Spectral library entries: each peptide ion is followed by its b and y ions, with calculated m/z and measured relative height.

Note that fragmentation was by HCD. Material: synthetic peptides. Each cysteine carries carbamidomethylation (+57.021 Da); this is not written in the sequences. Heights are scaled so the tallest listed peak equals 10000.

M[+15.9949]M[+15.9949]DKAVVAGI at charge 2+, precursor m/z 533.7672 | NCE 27
132.102 ... 5400 [y1]
189.123 ... 10000 [y2]
260.160 ... 4700 [y3]
295.078 ... 800 [b2]
354.656 ... 1100 [b6^2]
359.229 ... 1100 [y4]
404.191 ... 1700 [b7^2]
410.105 ... 700 [b3]
439.709 ... 1700 [b8^2]
468.220 ... 1400 [b9^2]
538.200 ... 400 [b4]
609.237 ... 1500 [b5]
657.429 ... 200 [y7]
708.305 ... 5601 [b6]
772.456 ... 900 [y8]
807.374 ... 7202 [b7]
878.411 ... 5000 [b8]
919.492 ... 200 [y9]
935.432 ... 3401 [b9]

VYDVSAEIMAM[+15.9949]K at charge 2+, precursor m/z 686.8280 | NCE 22
147.113 ... 600 [y1]
263.139 ... 4199 [b2]
294.148 ... 600 [y2]
365.185 ... 1801 [y3]
378.166 ... 6401 [b3]
477.234 ... 2600 [b4]
496.226 ... 1801 [y4]
555.762 ... 200 [y10^2]
564.266 ... 800 [b5]
609.310 ... 1300 [y5]
635.304 ... 500 [b6]
637.294 ... 1100 [y11^2]
738.352 ... 2200 [y6]
764.346 ... 600 [b7]
809.390 ... 3201 [y7]
877.430 ... 800 [b8]
896.422 ... 10000 [y8]
995.490 ... 3000 [y9]
1008.471 ... 500 [b9]
1079.508 ... 300 [b10]
1110.517 ... 9102 [y10]
1226.543 ... 200 [b11]
1273.580 ... 700 [y11]

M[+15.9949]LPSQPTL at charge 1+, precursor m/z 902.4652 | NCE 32
233.150 ... 1143 [y2]
261.127 ... 4570 [b2]
330.202 ... 8428 [y3]
358.180 ... 2715 [b3]
445.212 ... 857 [b4]
458.261 ... 1285 [y4]
573.270 ... 2856 [b5]
642.346 ... 10000 [y6]
755.430 ... 428 [y7]

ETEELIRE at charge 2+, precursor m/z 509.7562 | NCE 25
148.060 ... 900 [y1]
231.098 ... 2100 [b2]
265.668 ... 300 [y4^2]
304.162 ... 10000 [y2]
360.140 ... 400 [b3]
394.711 ... 300 [y6^2]
417.246 ... 8999 [y3]
436.230 ... 500 [b7^2]
445.235 ... 600 [y7^2]
489.183 ... 500 [b4]
530.330 ... 8799 [y4]
602.267 ... 400 [b5]
659.372 ... 7002 [y5]
788.415 ... 7202 [y6]
889.463 ... 800 [y7]

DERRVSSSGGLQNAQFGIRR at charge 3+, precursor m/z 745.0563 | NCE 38
175.119 ... 10000 [y1]
245.077 ... 300 [b2]
251.166 ... 200 [y4^2]
279.143 ... 600 [b4^2]
324.701 ... 300 [y5^2]
331.220 ... 100 [y2]
388.730 ... 200 [y6^2]
401.178 ... 500 [b3]
415.709 ... 100 [b7^2]
424.248 ... 700 [y7^2]
459.225 ... 200 [b8^2]
481.270 ... 500 [y8^2]
487.736 ... 200 [b9^2]
516.247 ... 700 [b10^2]
545.299 ... 400 [y9^2]
557.279 ... 200 [b4]
572.789 ... 800 [b11^2]
630.352 ... 200 [y11^2]
636.818 ... 1200 [b12^2]
648.394 ... 700 [y5]
658.863 ... 300 [y12^2]
693.840 ... 1100 [b13^2]
702.379 ... 400 [y13^2]
729.358 ... 700 [b14^2]
745.895 ... 400 [y14^2]
776.453 ... 300 [y6]
789.411 ... 1300 [y15^2]
793.388 ... 600 [b15^2]
838.945 ... 1400 [y16^2]
847.490 ... 300 [y7]
895.432 ... 500 [b17^2]
916.996 ... 500 [y17^2]
1030.025 ... 700 [b19^2]

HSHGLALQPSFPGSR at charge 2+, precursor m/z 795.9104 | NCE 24
225.098 ... 2300 [b2]
362.157 ... 700 [b3]
416.225 ... 1300 [y4]
532.263 ... 1200 [b5]
603.300 ... 1300 [b6]
683.865 ... 10000 [y13^2]
716.384 ... 1400 [b7]
727.381 ... 3000 [y14^2]
747.378 ... 5400 [y7]
844.442 ... 3401 [b8]
875.437 ... 1700 [y8]
988.521 ... 1600 [y9]
1059.558 ... 2100 [y10]
1172.642 ... 1100 [y11]
1175.596 ... 1100 [b11]
1229.664 ... 3899 [y12]
1366.723 ... 2100 [y13]
1453.755 ... 700 [y14]